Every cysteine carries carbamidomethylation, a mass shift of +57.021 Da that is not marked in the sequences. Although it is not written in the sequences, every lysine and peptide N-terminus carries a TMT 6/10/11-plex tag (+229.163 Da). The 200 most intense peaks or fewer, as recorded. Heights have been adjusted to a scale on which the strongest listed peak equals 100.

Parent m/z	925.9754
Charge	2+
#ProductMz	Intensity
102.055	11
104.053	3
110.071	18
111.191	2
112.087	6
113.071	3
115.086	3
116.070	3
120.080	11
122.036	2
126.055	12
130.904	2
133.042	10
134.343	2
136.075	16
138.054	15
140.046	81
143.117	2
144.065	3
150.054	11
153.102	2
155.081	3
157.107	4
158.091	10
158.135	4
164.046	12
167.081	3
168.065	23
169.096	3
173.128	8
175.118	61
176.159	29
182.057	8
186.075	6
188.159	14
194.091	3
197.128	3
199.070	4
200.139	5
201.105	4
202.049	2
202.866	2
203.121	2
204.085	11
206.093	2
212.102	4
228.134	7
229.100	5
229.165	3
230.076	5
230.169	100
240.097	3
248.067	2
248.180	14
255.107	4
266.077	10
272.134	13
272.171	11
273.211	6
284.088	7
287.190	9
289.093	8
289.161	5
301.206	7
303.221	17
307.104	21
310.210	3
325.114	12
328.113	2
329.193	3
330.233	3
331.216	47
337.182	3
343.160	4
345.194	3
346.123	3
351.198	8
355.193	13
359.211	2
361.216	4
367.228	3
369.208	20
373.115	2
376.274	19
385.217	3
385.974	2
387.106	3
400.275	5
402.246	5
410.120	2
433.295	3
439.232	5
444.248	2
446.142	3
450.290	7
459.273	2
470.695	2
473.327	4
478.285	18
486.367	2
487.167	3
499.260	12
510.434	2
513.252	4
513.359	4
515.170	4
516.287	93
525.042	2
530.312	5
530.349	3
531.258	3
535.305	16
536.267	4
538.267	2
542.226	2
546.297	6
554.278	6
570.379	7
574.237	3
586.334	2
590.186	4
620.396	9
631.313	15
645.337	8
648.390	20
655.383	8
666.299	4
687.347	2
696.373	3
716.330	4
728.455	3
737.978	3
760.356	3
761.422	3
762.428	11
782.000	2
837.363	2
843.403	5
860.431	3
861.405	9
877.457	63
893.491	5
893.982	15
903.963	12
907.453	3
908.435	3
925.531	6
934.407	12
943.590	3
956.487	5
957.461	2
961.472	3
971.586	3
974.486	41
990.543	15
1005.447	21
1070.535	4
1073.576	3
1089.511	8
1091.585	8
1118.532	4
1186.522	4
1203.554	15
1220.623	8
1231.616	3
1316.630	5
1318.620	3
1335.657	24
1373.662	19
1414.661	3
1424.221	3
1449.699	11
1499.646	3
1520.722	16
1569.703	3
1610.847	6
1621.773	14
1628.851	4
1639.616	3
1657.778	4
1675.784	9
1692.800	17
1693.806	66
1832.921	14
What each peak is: 175.118 is y1, 289.161 is y2, 402.246 is y3, 516.287 is y4, 631.313 is y5, 760.356 is y6, 861.405 is y7, 974.486 is y8, 1089.511 is y9, 1203.554 is y10, 1316.630 is y11, 1373.662 is y12, 1520.722 is y13, 331.216 is b1, 478.285 is b2, 535.305 is b3, 648.390 is b4, 762.428 is b5, 877.457 is b6, 990.543 is b7, 1091.585 is b8, 1220.623 is b9, 1335.657 is b10, 1449.699 is b11, 157.107 is y1-H2O, 158.091 is y1-NH3, 272.134 is y2-NH3, 385.217 is y3-NH3, 499.260 is y4-NH3, 957.461 is y8-NH3, 1186.522 is y10-NH3, 860.431 is b6-NH3, 1073.576 is b8-H2O, 1318.620 is b10-NH3, 303.221 is a1, 450.290 is a2, 620.396 is a4, 200.139 is internal LN-CO, 228.134 is internal LN, 230.076 is internal ND, 328.113 is internal TED-H2O, 343.160 is internal LND, 346.123 is internal TED, 102.055 is imm E, 112.087 is imm R-NH3, 120.080 is imm F, 230.169 is tag ion
Peptide: TFGLNDITEDNLNR
Certainty: almost certain, 99%
Mods: only the fixed ones; Calculated monoisotopic mass: 1849.9373 Da; Error: -0.6 ppm; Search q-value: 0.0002

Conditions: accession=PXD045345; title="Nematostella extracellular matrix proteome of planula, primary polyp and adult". The origin of the sample is Nematostella vectensis. Sample details: material: decellularized mesoglea (extracellular matrix). The protease used was trypsin. Acquisition instrument: Q Exactive.